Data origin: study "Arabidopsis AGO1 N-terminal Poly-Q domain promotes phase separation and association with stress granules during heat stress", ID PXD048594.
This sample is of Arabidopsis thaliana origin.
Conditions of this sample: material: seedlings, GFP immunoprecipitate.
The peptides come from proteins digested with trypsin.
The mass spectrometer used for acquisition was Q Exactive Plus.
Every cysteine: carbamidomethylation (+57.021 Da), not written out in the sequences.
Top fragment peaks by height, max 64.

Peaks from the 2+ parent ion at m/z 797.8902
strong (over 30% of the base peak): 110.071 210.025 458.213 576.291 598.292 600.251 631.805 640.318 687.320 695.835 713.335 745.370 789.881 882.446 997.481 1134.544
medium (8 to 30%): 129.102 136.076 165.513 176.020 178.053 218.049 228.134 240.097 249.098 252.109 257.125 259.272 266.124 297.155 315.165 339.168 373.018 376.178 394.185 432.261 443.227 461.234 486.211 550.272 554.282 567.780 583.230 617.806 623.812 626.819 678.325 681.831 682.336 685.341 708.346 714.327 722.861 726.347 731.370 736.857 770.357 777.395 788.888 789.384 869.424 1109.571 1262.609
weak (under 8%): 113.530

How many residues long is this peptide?
14 residues.

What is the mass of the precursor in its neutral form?
Applying (m/z − 1.00728) × 2 yields 1593.766 Da.

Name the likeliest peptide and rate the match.
1) YGQHNIGVQHQQVS [99%]

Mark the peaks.
imm H	110.07
imm Y	136.08
int NI	228.13
int HN	252.11
int QQ	257.13
int QH	266.12
y3-H2O	315.17
int QHQ	394.19
y4-H2O	443.23
a4	458.21
y4	461.23
b4	486.21
b10++	567.78
b5-NH3	583.23
y5	598.29
b5	600.25
y11++	623.81
b11++	631.81
a6	685.34
b12-NH3++	687.32
b12++	695.84
y6-H2O	708.35
b6	713.34
y6	726.35
b13-NH3++	736.86
b13++	745.37
b7	770.36
parent-H2O++	788.89
parent-NH3++	789.38
parent-NH3++ isotope	789.88
b8	869.42
y8	882.45
b9	997.48
y10	1109.57
b10	1134.54
b11	1262.61

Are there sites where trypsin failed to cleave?
It has none.

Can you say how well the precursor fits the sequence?
+0.7 ppm, based on a calculated m/z of 797.8897.

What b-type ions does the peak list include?
b4, b5, b6, b7, b8, b9, b10, b11, b12 and b13.